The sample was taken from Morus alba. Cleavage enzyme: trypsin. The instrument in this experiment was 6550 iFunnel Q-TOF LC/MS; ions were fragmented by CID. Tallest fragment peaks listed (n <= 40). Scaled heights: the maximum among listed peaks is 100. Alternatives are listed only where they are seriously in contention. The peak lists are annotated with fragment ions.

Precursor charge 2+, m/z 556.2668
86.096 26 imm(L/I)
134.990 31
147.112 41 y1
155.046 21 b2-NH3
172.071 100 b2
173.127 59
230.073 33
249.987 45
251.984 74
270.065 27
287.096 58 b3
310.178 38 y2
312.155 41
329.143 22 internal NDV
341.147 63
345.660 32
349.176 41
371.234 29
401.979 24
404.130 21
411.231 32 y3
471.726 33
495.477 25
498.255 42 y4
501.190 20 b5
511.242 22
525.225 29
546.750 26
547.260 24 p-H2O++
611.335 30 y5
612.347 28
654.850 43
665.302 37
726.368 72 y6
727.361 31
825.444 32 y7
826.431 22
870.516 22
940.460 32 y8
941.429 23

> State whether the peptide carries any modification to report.
Negative.

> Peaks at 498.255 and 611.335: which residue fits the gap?
A residue mass of 113.084, that of leucine or isoleucine (L/I), matches the observed gap of 113.080.

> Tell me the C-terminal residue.
Lysine [K].

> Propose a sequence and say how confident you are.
{"GNDVDLSTYK": 0.99}